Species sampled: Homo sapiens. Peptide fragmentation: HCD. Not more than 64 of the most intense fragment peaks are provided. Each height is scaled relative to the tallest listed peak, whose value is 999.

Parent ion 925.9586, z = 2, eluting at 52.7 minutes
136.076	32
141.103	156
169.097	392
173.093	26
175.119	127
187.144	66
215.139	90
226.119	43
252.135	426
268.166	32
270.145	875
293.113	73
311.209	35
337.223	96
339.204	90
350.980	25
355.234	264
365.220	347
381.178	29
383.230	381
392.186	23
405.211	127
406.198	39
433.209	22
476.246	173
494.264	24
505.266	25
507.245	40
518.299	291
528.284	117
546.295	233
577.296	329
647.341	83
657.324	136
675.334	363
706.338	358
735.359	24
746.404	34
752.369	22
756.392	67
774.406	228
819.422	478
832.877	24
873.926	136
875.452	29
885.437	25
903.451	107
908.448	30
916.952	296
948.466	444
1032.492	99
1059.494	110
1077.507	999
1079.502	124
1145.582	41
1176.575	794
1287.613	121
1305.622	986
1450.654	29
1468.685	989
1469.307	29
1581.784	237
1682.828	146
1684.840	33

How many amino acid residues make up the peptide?
The peptide is 16 residues long.

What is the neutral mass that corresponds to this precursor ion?
Using (m/z − 1.00728) × 2, the mass is 1849.903 Da.

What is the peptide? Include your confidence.
PATLYEVEELETATER (very high, 99%)

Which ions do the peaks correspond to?
m/z 136.076: imm Y
m/z 141.103: a2
m/z 169.097: b2
m/z 173.093: internal-AT
m/z 175.119: y1
m/z 187.144: internal-TL-CO
m/z 215.139: internal-TL
m/z 252.135: b3-H2O
m/z 270.145: b3
m/z 293.113: internal-YE
m/z 355.234: a4
m/z 365.220: b4-H2O
m/z 383.230: b4
m/z 392.186: internal-YEV
m/z 405.211: y3
m/z 406.198: internal-LYE
m/z 476.246: y4
m/z 505.266: internal-LYEV
m/z 507.245: internal-TLYE
m/z 518.299: a5
m/z 528.284: b5-H2O
m/z 546.295: b5
m/z 577.296: y5
m/z 647.341: a6
m/z 657.324: b6-H2O
m/z 675.334: b6
m/z 706.338: y6
m/z 756.392: b7-H2O
m/z 774.406: b7
m/z 819.422: y7
m/z 875.452: a8
m/z 885.437: b8-H2O
m/z 903.451: b8
m/z 916.952: precursor-H2O²⁺
m/z 948.466: y8
m/z 1032.492: b9
m/z 1059.494: y9-H2O
m/z 1077.507: y9
m/z 1145.582: b10
m/z 1176.575: y10
m/z 1287.613: y11-H2O
m/z 1305.622: y11
m/z 1468.685: y12
m/z 1581.784: y13
m/z 1682.828: y14

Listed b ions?
b2, b3, b4, b5, b6, b7, b8, b9 and b10.

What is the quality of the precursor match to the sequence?
The m/z calculates to 925.9545, so the error is +4.4 ppm.

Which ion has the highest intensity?
mz=1077.507; ion=y9; description=the last 9 residues (EELETATER), charge 1+